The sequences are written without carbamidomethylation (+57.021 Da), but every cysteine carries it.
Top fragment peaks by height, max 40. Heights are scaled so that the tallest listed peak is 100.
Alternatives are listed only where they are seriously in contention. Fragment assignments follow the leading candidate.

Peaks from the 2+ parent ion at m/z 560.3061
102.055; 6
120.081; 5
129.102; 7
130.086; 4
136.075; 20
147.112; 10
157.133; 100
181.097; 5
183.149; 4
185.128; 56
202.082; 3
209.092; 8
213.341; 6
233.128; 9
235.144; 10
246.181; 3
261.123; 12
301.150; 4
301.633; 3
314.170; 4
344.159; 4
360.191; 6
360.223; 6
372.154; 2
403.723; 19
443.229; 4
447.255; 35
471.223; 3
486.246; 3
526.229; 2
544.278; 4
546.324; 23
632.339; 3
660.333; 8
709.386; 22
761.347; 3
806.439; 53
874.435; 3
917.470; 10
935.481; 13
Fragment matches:
102.055 → imm E
129.102 → y1-H2O
130.086 → y1-NH3
136.075 → imm Y
147.112 → y1
157.133 → a2
185.128 → b2
202.082 → int SN
233.128 → int PY-CO
246.181 → y2
261.123 → int PY
301.150 → int VSN
314.170 → b3
360.191 → int PYV
360.223 → y3
403.723 → y7 2+
447.255 → y4
546.324 → y5
660.333 → int PYVSNV
709.386 → y6
806.439 → y7
874.435 → b8
917.470 → y8-H2O
935.481 → y8
Ranked matches: {"AIEPYVSNVK": "very high, 99%"}
Molecular formula: C51H82N12O16
Error: +0.4 ppm
Explained intensity: 86%
Cleavages seen: 8 of 9
Measured neutral mass: 1118.598 Da
Order not fixed by the main ion series: A1-I2

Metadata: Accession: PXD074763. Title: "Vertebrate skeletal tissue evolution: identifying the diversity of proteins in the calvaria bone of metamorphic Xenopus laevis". The sample is from Xenopus laevis. Conditions of this sample: material: calvaria bone (frontoparietal); time: stage NF60 (metamorphic tadpole). The protease here was trypsin. MS2 spectra: HCD, acquired on Q Exactive HF-X.